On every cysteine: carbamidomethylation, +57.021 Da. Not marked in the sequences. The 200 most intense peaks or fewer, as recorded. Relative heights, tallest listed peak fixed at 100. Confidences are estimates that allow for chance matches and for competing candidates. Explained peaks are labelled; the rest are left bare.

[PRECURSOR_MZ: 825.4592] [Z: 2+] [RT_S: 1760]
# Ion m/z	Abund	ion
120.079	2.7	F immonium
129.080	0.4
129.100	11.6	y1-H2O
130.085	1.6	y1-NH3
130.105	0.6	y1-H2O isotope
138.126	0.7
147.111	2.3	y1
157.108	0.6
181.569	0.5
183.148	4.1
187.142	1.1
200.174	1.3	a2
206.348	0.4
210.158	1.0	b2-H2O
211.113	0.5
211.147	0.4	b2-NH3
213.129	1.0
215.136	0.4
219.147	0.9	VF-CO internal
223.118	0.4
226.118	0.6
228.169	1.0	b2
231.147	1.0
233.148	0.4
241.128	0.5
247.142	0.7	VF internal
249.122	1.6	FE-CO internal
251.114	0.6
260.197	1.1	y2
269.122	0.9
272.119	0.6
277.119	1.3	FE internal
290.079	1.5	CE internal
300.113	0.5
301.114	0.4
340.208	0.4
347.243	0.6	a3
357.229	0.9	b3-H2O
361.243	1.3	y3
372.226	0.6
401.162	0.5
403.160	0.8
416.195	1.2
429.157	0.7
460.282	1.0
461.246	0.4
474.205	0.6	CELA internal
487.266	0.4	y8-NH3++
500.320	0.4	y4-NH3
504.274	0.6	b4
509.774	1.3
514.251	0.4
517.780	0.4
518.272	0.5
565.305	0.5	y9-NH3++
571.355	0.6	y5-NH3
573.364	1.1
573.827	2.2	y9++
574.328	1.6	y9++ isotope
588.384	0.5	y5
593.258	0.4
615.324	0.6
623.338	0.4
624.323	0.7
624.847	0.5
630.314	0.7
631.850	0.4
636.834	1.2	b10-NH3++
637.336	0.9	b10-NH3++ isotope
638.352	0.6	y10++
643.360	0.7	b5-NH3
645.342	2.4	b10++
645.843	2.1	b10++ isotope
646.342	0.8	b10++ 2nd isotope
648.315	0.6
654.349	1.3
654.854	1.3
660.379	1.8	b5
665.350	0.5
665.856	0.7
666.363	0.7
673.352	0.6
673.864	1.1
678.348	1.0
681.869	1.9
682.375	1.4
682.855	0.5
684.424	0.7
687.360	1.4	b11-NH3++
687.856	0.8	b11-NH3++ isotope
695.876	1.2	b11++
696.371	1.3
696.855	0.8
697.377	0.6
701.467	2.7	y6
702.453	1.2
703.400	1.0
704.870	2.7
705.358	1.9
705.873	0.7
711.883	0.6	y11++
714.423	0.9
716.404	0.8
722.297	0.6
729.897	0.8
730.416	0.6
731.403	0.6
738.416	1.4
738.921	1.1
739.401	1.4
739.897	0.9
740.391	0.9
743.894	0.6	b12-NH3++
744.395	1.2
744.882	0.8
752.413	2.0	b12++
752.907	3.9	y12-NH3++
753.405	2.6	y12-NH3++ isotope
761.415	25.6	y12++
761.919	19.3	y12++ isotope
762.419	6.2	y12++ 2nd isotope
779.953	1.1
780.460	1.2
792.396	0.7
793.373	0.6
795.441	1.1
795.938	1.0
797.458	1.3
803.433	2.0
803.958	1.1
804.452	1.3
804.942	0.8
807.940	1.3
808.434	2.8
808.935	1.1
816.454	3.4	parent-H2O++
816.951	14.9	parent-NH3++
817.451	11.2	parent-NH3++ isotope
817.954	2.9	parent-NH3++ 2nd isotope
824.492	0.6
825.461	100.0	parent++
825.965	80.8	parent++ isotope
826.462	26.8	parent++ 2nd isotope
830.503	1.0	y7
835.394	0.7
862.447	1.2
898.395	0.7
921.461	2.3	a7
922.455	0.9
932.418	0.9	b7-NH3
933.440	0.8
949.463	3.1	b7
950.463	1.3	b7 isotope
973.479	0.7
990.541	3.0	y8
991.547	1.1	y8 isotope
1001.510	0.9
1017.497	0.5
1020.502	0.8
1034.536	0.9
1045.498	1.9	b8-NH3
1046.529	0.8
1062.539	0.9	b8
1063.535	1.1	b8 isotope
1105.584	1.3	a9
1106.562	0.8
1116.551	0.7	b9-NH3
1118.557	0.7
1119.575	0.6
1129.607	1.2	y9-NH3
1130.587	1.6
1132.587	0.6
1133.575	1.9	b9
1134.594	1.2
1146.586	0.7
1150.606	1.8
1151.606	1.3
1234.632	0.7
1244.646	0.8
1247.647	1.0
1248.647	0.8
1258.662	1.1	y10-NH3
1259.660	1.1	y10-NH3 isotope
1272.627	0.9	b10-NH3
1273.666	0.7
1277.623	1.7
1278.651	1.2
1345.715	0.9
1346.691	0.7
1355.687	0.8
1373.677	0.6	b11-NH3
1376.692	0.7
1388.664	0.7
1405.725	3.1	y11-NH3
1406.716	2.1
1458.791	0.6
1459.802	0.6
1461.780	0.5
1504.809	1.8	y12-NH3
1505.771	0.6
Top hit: KVFERCELARTLK [very strong]
Modified residues: only the fixed ones; Elemental formula: C72H124N22O20S; Calculated monoisotopic mass: 1648.9083 Da; Explained intensity: 77%; Cleavages seen: 12 of 12; From protein: Lysozyme C (LYZ, P61626); Taxon: Homo sapiens; Observed mass: 1648.904 Da

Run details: The sample material stems from Homo sapiens. The sample: material: tear fluid; extract: endogenous peptides (10 kDa filtrate). No digest: the peptides were measured without adding a protease. The instrument was Orbitrap Eclipse, and the fragmentation method was HCD.